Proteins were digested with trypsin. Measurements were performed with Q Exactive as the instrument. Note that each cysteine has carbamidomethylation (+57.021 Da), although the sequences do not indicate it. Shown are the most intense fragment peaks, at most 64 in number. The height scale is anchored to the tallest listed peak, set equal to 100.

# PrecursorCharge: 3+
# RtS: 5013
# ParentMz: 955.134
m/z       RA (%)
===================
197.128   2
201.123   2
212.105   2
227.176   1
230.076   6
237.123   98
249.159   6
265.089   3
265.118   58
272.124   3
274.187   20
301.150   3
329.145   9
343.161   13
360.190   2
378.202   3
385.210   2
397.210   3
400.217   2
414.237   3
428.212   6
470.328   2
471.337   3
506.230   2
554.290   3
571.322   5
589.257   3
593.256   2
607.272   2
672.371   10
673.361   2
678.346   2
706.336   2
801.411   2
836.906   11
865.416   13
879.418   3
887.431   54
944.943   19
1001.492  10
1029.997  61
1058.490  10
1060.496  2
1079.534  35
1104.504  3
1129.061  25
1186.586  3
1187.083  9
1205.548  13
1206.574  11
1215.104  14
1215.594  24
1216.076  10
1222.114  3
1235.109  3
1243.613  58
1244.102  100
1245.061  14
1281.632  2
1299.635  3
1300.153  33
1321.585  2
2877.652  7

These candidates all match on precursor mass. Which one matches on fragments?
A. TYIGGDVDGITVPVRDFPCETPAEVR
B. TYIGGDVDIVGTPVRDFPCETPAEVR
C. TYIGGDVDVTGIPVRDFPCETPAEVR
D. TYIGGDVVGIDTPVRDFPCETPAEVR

Answer: D
Compare the matched b and y ions: 17 for A, 18 for B, 17 for C and 21 for D.

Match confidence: secure
Ion assignments:
274.187 → y2 +VR
571.322 → y5 +PAE
672.371 → y6 +T
801.411 → y7 +E
1058.490 → y9 +PC
1205.548 → y10 +F
836.906 → y14(2+)
887.431 → y15(2+) +T
944.943 → y16(2+) +D
1001.492 → y17(2+) +I
1029.997 → y18(2+) +G
1079.534 → y19(2+) +V
1129.061 → y20(2+) +V
1186.586 → y21(2+) +D
1215.104 → y22(2+) +G
1243.613 → y23(2+) +G
1300.153 → y24(2+) +I
265.118 → b2 +TY
378.202 → b3 +I
607.272 → b6 +GGD
706.336 → b7 +V
554.290 → y5-NH3
1206.574 → y22-NH3(2+)
1235.109 → y23-NH3(2+)
360.190 → b3-H2O
589.257 → b6-H2O
237.123 → a2
678.346 → a7
197.128 → internal-PV
230.076 → internal-GGD
272.124 → internal-GDV
329.145 → internal-GGDV
343.161 → internal-IGGD
385.210 → internal-VGID
397.210 → internal-PAEV
1187.083 → y21(2+) isotope
1215.594 → y22(2+) isotope